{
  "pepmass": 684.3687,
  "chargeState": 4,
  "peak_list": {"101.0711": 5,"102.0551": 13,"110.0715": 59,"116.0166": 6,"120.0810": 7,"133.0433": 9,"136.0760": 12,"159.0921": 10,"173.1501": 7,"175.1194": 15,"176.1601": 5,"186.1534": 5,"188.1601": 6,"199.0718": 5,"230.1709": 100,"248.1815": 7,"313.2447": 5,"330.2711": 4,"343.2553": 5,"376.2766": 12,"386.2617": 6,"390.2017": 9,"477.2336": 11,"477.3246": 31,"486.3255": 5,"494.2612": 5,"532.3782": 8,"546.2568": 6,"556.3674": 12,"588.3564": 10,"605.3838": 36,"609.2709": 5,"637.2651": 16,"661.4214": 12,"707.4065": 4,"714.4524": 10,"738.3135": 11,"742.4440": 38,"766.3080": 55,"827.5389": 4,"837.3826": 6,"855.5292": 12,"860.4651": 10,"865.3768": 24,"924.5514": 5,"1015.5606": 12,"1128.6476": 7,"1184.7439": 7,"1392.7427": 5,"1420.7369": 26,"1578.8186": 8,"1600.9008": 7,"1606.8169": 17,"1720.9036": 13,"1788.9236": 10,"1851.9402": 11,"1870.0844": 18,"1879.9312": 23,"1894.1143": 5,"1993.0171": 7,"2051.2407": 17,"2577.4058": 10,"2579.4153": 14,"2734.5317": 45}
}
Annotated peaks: y2 +K[TMT6plex]T = 477.32 | y3 +Q = 605.38 | y4 +H = 742.44 | y5 +L = 855.53 | y6 +C[Carbamidomethyl] = 1015.56 | y7 +L = 1128.65 | y11 = 1870.08 | b1 +[TMT6plex]-C[Carbamidomethyl] = 390.20 | b2 +S = 477.23 | b3 +C[Carbamidomethyl] = 637.27 | b4 +E = 766.31 | b5 +V = 865.38 | b8 +PTK[TMT6plex] = 1420.74 | b9 +W = 1606.82 | b11 +LC[Carbamidomethyl] = 1879.93 | b12 +L = 1993.02 | y1-H2O = 102.06 | y3-NH3 = 588.36 | a3 = 609.27 | a4 = 738.31 | a5 = 837.38 | a8 = 1392.74 | a9 = 1578.82 | a11 = 1851.94 | QK[TMT6plex] internal = 486.33 | PTK[TMT6plex] internal = 556.37 | imm Q = 101.07 | imm H = 110.07 | imm C(cam) = 133.04 | imm W = 159.09 | intact tag = 230.17
Top hit: [TMT6plex]-C[Carbamidomethyl]SC[Carbamidomethyl]EVPTK[TMT6plex]WLC[Carbamidomethyl]LHQK[TMT6plex]T
Probability: 99%
Close rivals: none in contention
Modifications: a TMT 6/10/11-plex tag on the N-terminus, carbamidomethylation on C1, carbamidomethylation on C3, a TMT 6/10/11-plex tag on K8, carbamidomethylation on C11 and a TMT 6/10/11-plex tag on K15
Calculated mass: 2733.4373 Da
Bonds covered: 12 of 15
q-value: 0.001
Species: Homo sapiens
Residues the ladder does not order: P6-K8, K15-T16

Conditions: The sample material stems from Homo sapiens. Experimental condition: strain: iPSC line with NKX2-1 GFP and SFTPC tdTomato reporters; material: iPSC-derived alveolar epithelial type 2 cells; genotype: doxycycline-inducible KRAS G12D in AAVS1; extract: whole proteome; tmt mix: doxycycline vs vehicle. The protein sample was treated with trypsin for digestion. MS/MS acquired on Q Exactive HF-X. Fragment peaks have been charge-reduced to 1+ wherever their charge could be determined.